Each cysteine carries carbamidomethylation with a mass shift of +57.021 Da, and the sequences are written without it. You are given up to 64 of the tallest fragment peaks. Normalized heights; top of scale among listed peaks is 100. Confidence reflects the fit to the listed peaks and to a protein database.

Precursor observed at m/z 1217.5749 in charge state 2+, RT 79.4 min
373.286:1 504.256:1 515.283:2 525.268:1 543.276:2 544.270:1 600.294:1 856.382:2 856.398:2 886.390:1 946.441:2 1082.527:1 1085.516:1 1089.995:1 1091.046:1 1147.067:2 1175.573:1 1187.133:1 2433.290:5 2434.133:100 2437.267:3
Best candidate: IGSGEVPTDPMPMDASDMMVILK 60% or something unlisted 40%
Neutral mass: 2433.135 Da
Fragment annotation: 373.286: y3+ | 946.441: y17++ | 543.276: b6+ | 856.398: b9+ | 525.268: b6-H2O+ | 515.283: a6+ | 2434.133: precursor+

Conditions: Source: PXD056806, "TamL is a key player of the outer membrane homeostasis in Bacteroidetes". The sample derives from Flavobacterium johnsoniae. For digestion, trypsin was used. Source instrument: timsTOF Pro.